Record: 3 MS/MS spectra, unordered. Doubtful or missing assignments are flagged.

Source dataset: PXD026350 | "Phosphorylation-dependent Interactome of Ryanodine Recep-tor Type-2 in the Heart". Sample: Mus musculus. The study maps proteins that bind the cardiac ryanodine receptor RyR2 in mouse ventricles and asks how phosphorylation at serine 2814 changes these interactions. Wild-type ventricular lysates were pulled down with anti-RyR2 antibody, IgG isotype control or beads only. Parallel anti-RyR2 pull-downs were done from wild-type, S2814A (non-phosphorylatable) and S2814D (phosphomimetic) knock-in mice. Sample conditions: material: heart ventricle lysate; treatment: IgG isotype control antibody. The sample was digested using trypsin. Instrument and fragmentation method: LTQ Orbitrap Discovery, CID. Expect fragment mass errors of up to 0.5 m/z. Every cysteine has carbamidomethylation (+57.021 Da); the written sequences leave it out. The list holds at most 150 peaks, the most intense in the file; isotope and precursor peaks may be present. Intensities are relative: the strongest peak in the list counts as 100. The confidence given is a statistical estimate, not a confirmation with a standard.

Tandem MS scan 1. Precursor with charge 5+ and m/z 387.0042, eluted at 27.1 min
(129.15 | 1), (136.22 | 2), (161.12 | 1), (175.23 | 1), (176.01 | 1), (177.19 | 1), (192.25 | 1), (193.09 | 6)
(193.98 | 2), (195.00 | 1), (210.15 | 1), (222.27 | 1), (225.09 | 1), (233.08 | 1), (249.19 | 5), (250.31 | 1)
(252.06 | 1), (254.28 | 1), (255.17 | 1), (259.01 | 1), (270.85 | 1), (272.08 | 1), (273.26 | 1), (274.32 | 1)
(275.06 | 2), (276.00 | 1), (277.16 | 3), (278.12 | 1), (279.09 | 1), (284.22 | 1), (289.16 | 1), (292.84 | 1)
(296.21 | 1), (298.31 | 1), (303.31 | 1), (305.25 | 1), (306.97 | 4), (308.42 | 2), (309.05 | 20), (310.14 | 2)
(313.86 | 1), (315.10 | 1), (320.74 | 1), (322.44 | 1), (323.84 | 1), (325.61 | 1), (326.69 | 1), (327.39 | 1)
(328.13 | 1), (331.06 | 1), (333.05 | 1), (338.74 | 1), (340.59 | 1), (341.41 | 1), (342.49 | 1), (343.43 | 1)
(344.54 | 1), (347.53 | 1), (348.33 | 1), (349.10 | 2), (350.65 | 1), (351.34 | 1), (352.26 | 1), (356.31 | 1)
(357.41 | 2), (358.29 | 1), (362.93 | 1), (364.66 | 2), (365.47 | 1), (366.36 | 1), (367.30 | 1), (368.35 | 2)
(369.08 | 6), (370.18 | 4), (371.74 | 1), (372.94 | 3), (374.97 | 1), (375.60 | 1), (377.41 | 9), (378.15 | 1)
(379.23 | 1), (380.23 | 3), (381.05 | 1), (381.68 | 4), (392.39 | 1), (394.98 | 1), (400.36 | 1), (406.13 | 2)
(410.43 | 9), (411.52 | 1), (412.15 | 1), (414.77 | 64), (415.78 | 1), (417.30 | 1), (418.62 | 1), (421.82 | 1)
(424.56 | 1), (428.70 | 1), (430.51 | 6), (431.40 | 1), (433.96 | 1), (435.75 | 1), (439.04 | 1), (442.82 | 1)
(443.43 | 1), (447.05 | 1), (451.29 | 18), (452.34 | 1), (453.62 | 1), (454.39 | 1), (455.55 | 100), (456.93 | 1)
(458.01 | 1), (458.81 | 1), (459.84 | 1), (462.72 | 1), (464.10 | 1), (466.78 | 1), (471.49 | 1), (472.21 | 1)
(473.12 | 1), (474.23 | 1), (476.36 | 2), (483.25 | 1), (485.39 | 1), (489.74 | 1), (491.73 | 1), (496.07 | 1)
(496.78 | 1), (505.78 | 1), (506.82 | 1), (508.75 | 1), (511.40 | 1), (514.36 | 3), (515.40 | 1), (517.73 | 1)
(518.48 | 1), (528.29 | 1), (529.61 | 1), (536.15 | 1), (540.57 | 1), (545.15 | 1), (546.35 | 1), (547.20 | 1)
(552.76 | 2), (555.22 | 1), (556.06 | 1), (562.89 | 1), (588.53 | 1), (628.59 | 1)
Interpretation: LYDNHLGKSNNFQKPR (90%)
Molecular formula: C85H131N27O25 | Monoisotopic mass: 1929.9809 Da | Order taken from the database: L1-Y2, D3-R16
Ions assigned: 249.19 [a2] | 277.16 [b2]

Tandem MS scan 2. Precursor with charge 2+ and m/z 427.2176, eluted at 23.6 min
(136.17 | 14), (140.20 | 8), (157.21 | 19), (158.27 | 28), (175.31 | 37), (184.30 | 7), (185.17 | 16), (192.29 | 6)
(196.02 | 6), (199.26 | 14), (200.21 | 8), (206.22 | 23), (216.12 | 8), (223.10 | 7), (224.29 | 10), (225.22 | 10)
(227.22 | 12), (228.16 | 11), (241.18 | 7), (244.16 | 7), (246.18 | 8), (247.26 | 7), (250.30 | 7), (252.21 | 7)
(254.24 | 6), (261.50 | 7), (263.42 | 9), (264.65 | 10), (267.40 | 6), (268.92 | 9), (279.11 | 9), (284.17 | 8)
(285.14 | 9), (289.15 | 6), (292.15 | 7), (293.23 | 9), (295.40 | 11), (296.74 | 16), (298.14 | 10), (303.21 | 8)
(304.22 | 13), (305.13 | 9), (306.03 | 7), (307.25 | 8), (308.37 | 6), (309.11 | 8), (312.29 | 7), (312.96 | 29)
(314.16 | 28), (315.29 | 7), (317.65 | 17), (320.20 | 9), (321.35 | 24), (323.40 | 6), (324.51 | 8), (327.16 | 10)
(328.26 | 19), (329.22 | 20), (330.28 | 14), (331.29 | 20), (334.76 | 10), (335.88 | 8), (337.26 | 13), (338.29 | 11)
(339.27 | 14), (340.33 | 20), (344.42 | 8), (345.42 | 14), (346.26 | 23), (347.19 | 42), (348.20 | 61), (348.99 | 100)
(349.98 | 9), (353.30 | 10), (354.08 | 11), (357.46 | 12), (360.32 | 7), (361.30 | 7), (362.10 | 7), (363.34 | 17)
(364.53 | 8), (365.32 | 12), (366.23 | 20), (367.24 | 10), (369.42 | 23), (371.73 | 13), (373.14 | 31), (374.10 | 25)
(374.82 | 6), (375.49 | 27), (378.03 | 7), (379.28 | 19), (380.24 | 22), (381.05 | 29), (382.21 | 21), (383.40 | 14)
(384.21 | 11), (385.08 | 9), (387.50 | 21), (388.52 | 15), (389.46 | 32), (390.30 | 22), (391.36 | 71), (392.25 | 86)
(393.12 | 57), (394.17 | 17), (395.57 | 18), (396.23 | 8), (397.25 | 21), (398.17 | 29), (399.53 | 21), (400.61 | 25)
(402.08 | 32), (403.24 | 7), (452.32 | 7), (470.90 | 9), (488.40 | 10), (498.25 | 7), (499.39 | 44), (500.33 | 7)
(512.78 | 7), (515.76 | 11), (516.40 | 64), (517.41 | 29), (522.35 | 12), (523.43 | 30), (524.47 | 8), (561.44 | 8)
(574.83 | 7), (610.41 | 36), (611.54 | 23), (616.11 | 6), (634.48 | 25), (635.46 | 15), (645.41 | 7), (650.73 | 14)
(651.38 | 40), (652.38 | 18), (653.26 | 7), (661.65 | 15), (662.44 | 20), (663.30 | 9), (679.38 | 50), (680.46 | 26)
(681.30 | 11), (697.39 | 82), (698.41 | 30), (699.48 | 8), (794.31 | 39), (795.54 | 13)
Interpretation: RSSANYR (98%)
Molecular formula: C34H56N14O12 | Monoisotopic mass: 852.4202 Da | Order taken from the database: none
Ions assigned: 136.17 [immonium Y] | 157.21 [y1-H2O] | 175.31 [y1] | 227.22 [b2-NH3] | 244.16 [b2] | 303.21 [a3] | 331.29 [b3] | 338.29 [y2] | 452.32 [y3] | 498.25 [b5-H2O] | 516.40 [b5] | 517.41 [b5 13C] | 523.43 [y4] | 524.47 [y4 13C] | 610.41 [y5] | 679.38 [b6] | 680.46 [b6 13C] | 697.39 [y6] | 698.41 [y6 13C]

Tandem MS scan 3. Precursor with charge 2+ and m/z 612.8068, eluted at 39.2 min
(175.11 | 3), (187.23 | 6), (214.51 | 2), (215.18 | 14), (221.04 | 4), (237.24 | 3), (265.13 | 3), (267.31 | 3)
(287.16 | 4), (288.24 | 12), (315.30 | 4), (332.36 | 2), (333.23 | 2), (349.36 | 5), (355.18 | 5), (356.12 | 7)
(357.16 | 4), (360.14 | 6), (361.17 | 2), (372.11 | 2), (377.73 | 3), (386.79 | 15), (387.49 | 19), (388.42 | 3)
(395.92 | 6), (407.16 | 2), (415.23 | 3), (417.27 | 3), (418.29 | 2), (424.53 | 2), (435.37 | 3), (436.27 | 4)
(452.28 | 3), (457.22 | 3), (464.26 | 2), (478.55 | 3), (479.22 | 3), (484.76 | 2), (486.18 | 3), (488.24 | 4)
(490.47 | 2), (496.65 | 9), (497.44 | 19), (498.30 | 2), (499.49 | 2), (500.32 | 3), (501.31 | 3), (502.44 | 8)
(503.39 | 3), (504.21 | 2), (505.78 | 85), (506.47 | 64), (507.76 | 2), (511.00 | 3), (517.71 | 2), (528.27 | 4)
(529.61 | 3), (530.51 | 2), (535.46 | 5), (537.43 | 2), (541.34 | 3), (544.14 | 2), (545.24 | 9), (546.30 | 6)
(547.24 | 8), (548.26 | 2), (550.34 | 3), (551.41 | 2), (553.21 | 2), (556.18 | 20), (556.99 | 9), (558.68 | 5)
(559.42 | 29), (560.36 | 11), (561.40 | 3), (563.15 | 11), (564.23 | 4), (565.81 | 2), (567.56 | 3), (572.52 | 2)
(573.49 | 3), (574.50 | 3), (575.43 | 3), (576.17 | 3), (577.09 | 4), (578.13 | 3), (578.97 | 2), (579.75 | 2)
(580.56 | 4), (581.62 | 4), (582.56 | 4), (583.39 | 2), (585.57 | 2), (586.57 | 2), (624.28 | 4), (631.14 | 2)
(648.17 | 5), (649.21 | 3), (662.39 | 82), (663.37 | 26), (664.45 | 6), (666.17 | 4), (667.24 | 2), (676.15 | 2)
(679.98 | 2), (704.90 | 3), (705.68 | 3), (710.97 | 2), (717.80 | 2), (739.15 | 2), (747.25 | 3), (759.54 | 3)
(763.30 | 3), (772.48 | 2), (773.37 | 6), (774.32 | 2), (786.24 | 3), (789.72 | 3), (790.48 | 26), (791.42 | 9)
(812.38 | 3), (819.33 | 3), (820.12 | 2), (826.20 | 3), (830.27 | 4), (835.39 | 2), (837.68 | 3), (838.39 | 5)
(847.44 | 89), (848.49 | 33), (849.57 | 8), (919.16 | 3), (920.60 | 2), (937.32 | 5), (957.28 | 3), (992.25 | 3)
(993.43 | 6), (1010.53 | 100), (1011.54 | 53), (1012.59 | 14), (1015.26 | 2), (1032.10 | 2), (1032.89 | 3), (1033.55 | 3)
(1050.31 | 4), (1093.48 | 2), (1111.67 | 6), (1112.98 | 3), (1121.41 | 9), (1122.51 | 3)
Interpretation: TLYQGVCVER (70%); alternatively TYLQGVCVER (5%)
The peaks leave doubt about the order of one residue pair.
Ions assigned, assuming the first: 175.11 [y1] | 187.23 [a2] | 215.18 [b2] | 287.16 [y2-NH3] | 488.24 [b4-H2O] | 505.78 [y8++] | 545.24 [y4-H2O or b5-H2O] | 563.15 [y4] | 564.23 [y4 13C] | 662.39 [y5] | 663.37 [y5 13C] | 847.44 [y7] | 848.49 [y7 13C] | 993.43 [y8-NH3] | 1010.53 [y8] | 1011.54 [y8 13C]